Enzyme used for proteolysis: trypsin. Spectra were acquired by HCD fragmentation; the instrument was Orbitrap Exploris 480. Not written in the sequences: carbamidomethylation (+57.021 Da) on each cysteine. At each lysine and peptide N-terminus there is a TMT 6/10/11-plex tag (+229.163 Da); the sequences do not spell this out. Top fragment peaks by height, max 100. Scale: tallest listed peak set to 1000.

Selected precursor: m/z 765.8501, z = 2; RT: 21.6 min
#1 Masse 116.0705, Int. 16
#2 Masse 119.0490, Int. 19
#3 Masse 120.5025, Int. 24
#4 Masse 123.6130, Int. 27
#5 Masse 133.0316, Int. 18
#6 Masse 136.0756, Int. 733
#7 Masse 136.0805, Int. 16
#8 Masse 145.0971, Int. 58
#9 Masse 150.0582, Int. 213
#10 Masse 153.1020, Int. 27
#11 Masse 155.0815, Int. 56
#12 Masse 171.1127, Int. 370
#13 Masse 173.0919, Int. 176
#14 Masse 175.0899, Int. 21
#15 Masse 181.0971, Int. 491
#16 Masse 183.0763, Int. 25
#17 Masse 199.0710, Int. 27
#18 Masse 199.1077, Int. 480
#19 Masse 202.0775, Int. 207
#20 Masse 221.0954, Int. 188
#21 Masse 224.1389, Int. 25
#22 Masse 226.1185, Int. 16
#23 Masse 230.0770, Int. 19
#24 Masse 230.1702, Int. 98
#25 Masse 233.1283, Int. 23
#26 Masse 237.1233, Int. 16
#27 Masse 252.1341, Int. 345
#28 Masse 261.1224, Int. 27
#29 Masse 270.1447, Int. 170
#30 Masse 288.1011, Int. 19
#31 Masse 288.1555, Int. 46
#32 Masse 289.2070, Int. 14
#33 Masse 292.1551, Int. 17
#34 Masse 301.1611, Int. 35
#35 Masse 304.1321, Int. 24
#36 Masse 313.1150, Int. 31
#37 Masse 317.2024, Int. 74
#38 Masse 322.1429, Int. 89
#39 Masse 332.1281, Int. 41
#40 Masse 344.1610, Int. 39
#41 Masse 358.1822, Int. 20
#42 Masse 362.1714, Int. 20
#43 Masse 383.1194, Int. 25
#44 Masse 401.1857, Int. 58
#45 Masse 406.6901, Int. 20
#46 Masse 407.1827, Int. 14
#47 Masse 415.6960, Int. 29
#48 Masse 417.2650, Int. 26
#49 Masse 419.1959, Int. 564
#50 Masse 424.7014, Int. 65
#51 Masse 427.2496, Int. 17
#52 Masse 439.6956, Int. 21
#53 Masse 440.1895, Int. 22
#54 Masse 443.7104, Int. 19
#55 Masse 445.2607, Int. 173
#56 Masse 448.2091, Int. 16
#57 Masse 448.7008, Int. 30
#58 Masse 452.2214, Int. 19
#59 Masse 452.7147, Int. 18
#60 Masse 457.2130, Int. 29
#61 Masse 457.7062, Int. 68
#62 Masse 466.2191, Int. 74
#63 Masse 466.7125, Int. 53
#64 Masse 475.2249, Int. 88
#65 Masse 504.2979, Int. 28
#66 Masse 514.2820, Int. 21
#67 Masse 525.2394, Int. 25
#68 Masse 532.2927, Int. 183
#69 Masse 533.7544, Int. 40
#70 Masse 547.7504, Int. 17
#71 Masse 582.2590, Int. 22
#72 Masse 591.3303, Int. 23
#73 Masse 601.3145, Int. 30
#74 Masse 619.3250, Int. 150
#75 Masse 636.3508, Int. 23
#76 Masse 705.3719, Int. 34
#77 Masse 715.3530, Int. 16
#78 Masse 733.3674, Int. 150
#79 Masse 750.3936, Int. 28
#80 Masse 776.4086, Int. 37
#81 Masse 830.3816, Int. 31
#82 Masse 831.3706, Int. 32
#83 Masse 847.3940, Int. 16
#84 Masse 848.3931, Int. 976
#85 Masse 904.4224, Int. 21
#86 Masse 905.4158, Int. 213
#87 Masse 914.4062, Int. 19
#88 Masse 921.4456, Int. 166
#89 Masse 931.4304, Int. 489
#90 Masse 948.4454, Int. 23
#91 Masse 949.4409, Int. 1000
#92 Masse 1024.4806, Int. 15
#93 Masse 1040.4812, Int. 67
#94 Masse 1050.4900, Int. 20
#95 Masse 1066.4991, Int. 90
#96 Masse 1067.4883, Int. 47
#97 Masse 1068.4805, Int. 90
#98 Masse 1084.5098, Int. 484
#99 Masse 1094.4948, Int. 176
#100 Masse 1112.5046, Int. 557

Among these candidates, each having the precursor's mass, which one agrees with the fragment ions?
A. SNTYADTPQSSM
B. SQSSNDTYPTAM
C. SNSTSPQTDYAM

(B)

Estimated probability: 0.99
Marked peaks: {"b7": 949.4409, "b6": 848.3931, "immonium Y": 136.0756, "y4": 419.1959, "b8": 1112.5046, "internal PT-H2O": 181.0971, "b7-H2O": 931.4304, "a8": 1084.5098, "internal PT": 199.1077, "internal PT-CO": 171.1127, "internal PTA-H2O": 252.1341, "y1": 150.0582, "y2": 221.0954, "b3": 532.2927, "internal TA": 173.0919, "b8-H2O": 1094.4948, "b2": 445.2607, "internal PTA": 270.1447, "a7": 921.4456, "b4": 619.3250, "b5": 733.3674, "tag ion": 230.1702, "y3": 322.1429, "b1": 317.2024, "y4-H2O": 401.1857, "internal TA-CO": 145.0971, "internal TA-H2O": 155.0815, "internal TYP-H2O": 344.1610, "a5": 705.3719, "b6-NH3": 831.3706, "b6-H2O": 830.3816, "b4-H2O": 601.3145, "a3": 504.2979, "internal YP": 261.1224, "a2": 417.2650, "y3-H2O": 304.1321, "internal YP-CO": 233.1283, "a4": 591.3303, "y5": 582.2590, "b3-H2O": 514.2820, "internal TYP": 362.1714, "internal ND": 230.0770, "b2-H2O": 427.2496, "b5-H2O": 715.3530, "a1": 289.2070}